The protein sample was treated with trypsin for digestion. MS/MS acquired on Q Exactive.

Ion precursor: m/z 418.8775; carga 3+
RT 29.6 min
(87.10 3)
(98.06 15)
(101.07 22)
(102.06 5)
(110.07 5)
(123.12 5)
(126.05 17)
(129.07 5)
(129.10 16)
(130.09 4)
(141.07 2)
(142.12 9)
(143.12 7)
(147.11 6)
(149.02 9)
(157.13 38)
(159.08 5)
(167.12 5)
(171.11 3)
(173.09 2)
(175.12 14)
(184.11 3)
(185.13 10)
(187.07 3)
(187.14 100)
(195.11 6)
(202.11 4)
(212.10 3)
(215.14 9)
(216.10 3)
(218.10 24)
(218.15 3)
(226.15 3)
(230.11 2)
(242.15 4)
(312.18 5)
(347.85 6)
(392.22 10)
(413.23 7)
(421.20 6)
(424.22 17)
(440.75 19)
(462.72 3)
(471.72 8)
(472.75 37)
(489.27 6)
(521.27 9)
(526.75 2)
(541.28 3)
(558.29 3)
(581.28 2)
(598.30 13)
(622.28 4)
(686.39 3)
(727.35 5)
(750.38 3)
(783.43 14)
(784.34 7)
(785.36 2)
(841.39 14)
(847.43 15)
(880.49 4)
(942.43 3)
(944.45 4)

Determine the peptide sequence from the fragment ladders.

At charge 3+, a precursor m/z of 418.8775 gives a neutral mass of 1253.611 Da.

y fragments, read from the C-terminus, starting with one water and one proton (19.018):
y1 175.12: +156.10 = R
y2 312.18: +137.06 = H
y3 413.23: +101.05 = T
y4 541.28: +128.05 = Q
y5 598.30: +57.02 = G
y6 727.35: +129.05 = E
y? 841.39: +114.04 = possibly N, or G + G
y? 942.43: +101.04 = T
What is left from the last y ion to MH+: 312.19 = possibly R + R

Here is the b series, read from the N-terminus and starting from a proton (1.007):
b2 185.13: +184.12 = maybe A + L/I; order not shown
b3 242.15: +57.02 = G

Across the two ladders, b 242.15 to the complement of y 942.43: 71.05 = A

What the steps support is <184.12>GAT<114.04>EGQTHR; they leave the rest open.

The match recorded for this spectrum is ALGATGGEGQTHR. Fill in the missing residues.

184.12: AL, 184.121 by calculation
114.04: GG, 114.043 by calculation
Peptide mass: 1253.611 Da (calculated).

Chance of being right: 0.99
Assigned peaks:
a2: 157.13
imm Q: 101.07
y8: 841.39
y1: 175.12
y5: 598.30
b2: 185.13
y9(2+): 471.72
y3: 413.23
y8(2+): 421.20
b2-H2O: 167.12
y2: 312.18
y6: 727.35
imm E: 102.06
imm H: 110.07
b3: 242.15
int. GAT-H2O: 212.10
int. TGG: 216.10
y9-H2O(2+): 462.72
y9: 942.43
y4: 541.28
y11-H2O(2+): 526.75
y5-NH3: 581.28
int. GAT: 230.11